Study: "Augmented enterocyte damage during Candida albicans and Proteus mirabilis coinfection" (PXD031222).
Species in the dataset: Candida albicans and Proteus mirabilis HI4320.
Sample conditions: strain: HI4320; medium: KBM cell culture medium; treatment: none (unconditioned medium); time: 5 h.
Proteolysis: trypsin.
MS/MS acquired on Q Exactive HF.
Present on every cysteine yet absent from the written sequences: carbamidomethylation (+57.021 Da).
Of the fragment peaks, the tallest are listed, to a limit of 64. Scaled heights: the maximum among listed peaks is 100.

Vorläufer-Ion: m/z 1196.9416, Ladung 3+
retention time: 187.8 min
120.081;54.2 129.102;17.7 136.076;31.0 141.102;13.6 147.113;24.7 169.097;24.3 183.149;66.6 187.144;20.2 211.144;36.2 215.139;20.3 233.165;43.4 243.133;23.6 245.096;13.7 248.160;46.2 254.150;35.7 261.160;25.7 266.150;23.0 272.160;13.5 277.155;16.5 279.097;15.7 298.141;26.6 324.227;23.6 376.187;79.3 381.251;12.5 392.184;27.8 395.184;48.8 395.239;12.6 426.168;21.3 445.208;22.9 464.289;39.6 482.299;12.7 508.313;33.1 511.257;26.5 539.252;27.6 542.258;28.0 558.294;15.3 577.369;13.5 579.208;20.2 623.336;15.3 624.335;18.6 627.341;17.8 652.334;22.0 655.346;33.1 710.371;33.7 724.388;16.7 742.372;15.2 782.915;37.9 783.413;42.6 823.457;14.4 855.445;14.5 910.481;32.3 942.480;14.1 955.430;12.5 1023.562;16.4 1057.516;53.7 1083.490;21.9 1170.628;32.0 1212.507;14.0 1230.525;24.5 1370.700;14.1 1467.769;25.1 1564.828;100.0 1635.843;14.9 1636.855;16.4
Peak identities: 147.113 is y1, 248.160 is y2, 508.313 is y4, 623.336 is y5, 710.371 is y6, 823.457 is y7, 910.481 is y8, 1023.562 is y9, 1170.628 is y10, 1370.700 is y12, 1467.769 is y13, 1564.828 is y14, 782.915 is y14++, 1635.843 is y15, 261.160 is b2, 376.187 is b3, 539.252 is b4, 652.334 is b5, 955.430 is b8, 1083.490 is b10, 1230.525 is b11, 129.102 is y1-H2O, 1212.507 is b11-H2O, 233.165 is a2, 511.257 is a4, 624.335 is a5, 141.102 is internal-AP-CO, 169.097 is internal-AP, 183.149 is internal-PL-CO, 187.144 is internal-TI-CO, 211.144 is internal-PL, 215.139 is internal-TI, 243.133 is internal-IE, 245.096 is internal-M[Oxidation]P, 254.150 is internal-LGT-H2O, 266.150 is internal-APP, 272.160 is internal-LGT, 277.155 is internal-YL, 279.097 is internal-DY, 298.141 is internal-EAP, 324.227 is internal-PLL, 381.251 is internal-PLLG, 392.184 is internal-DYL, 426.168 is internal-FDY, 445.208 is internal-PAEF, 482.299 is internal-PLLGT, 542.258 is internal-PPAEF, 558.294 is internal-PAEFL, 655.346 is internal-PPAEFL, 120.081 is imm. F, 136.076 is imm. Y, 783.413 is y14++ 13C, 1636.855 is y15 13C
Top candidate: LFDYLSDTGAM[Oxidation]PLLGTIEAPPAEFLSLSDLFTK
Certainty: confident, 99%
Lower-ranked matches: -
Modifications: oxidation on M11 | Calculated monoisotopic mass: 3587.7997 Da | Matched intensity: 85% | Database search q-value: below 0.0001 | Protein's organism: Proteus mirabilis | Measured neutral mass: 3587.803 Da